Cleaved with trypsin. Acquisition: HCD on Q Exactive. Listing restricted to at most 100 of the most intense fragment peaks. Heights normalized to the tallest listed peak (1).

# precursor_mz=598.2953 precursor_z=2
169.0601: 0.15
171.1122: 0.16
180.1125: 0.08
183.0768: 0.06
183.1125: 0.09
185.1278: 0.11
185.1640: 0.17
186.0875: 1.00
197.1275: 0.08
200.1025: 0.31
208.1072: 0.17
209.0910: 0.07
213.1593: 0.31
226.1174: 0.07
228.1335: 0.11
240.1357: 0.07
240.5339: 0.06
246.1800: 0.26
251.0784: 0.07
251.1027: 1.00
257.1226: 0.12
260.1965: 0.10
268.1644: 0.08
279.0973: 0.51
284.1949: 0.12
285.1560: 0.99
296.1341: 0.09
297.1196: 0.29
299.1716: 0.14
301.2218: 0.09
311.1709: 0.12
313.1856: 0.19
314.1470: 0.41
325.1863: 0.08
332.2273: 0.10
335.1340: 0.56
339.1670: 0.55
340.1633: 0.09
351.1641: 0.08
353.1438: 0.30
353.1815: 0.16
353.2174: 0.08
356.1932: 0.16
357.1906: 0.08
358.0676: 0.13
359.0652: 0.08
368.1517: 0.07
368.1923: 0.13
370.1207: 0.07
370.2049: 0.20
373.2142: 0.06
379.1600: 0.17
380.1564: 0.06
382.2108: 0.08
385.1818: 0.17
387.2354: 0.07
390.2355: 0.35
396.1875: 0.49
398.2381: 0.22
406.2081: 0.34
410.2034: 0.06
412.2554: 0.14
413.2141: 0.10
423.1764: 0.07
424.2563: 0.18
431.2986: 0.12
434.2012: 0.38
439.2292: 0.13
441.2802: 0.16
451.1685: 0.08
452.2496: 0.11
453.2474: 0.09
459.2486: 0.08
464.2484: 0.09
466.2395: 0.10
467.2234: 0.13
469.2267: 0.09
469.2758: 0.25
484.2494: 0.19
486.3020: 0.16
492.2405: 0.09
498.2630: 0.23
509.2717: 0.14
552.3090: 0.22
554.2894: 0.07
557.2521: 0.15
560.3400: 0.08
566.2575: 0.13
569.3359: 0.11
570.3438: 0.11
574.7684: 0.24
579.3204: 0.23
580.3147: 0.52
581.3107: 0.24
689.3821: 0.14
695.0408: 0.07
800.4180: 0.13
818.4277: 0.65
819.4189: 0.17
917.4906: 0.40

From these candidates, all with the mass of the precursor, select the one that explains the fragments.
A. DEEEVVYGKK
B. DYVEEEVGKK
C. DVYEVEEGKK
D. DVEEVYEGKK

DYVEEEVGKK, labeled B. Number of matched b and y ions: 1 for A, 8 for B, 3 for C and 1 for D.

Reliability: firm, 99%
Assigned peaks: 251.1027 (a2) | 279.0973 (b2) | 332.2273 (y3) | 431.2986 (y4) | 459.2486 (y8^2+) | 560.3400 (y5) | 689.3821 (y6) | 800.4180 (y7-H2O) | 818.4277 (y7) | 917.4906 (y8)